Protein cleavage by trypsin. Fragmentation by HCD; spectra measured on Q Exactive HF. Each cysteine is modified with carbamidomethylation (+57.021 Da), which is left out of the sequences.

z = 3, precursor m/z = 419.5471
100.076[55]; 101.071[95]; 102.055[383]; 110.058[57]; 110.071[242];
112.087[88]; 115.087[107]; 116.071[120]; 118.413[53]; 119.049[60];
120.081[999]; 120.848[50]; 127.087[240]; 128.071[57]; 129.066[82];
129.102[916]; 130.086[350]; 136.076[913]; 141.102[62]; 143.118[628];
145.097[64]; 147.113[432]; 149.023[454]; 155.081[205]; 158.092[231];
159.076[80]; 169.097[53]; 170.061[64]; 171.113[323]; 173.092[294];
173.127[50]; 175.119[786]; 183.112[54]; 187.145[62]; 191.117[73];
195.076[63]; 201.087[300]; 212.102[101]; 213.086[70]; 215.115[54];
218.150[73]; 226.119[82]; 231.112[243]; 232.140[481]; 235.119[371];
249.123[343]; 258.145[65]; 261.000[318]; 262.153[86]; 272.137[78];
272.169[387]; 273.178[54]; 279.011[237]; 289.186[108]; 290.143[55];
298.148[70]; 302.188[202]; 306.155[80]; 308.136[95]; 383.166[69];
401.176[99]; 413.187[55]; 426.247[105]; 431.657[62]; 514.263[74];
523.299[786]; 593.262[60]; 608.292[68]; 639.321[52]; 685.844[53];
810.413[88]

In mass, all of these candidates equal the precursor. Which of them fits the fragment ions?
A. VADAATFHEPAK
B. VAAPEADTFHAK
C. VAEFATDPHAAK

Answer C: VAEFATDPHAAK. b and y ion matches: 3 for A, 3 for B and 9 for C.

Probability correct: 0.99
Ions assigned:
| m/z | ion |
|---|---|
| 120.081 | Imm-F |
| 129.102 | y1-H2O |
| 523.299 | y5 |
| 143.118 | a2 |
| 147.113 | y1 |
| 102.055 | Imm-E |
| 130.086 | y1-NH3 |
| 171.113 | b2 |
| 110.071 | Imm-H |
| 289.186 | y3 |
| 426.247 | y4 |
| 810.413 | y8 |
| 262.153 | y5 2+ |
| 306.155 | int. PHA |
| 218.150 | y2 |
| 145.097 | y3 2+ |